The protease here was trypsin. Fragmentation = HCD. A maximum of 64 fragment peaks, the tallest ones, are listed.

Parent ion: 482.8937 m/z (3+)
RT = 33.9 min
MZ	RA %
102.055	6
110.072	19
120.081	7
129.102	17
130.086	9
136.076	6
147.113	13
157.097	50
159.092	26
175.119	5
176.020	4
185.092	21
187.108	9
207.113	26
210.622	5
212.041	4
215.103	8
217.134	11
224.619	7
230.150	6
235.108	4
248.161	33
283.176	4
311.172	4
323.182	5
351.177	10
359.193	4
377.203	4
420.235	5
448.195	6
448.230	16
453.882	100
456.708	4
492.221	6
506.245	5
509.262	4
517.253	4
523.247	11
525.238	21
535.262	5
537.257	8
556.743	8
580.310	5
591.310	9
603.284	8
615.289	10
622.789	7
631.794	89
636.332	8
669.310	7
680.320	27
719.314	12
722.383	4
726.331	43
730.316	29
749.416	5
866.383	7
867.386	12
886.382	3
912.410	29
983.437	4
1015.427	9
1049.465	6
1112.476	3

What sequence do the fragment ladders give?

The neutral mass is 1445.659 Da for the 3+ precursor at m/z 482.8937.

The y ions, taken from the C-terminus, build up from water plus a proton (19.018):
y1 147.113: +128.095 = K
y2 248.161: +101.048 = T
y3 377.203: +129.042 = E
y4 506.245: +129.042 = E
y5 669.310: +163.065 = Y
y6 726.331: +57.021 = G
y7 912.410: +186.079 = W
y8 1049.465: +137.055 = H
The gap from the last y ion to the whole peptide (MH+) is 397.20, which corresponds to unidentified residues

In the b series, reading runs from the N-terminus and begins at a proton (1.007):
b2 185.092: +184.085 = a gap (could be P + S, in either order)
b 535.262: +350.170 = unidentified residues

From b 185.092, y 1049.465 and the neutral mass: 213.12 = a gap (could be G + R, or N + V, in either order)

Sequence with mass gaps: [184.085][213.12]HWGYEETK.

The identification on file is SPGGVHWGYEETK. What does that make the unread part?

Gap 184.085 -> SP (184.085)
Gap 213.12 -> GGV (213.111)
Total: 1445.658 Da calculated, 1445.659 Da from the precursor.

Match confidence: near certain
Fragment annotation: 102.055: imm(E) | 110.072: imm(H) | 129.102: y(1)-H2O | 130.086: y(1)-NH3 | 136.076: imm(Y) | 147.113: y(1) | 157.097: a(2) | 159.092: imm(W) | 185.092: b(2) | 230.150: y(2)-H2O | 248.161: y(2) | 311.172: internal PGGV | 351.177: internal GGVH | 359.193: y(3)-H2O | 377.203: y(3) | 448.195: y(7)-NH3²⁺ | 448.230: internal PGGVH | 453.882: y(12)³⁺ | 456.708: y(7)²⁺ | 506.245: y(4) | 517.253: b(6)-H2O | 525.238: y(8)²⁺ | 535.262: b(6) | 603.284: y(10)²⁺ | 622.789: y(11)-H2O²⁺ | 631.794: y(11)²⁺ | 669.310: y(5) | 680.320: y(12)²⁺ | 726.331: y(6) | 912.410: y(7) | 1049.465: y(8)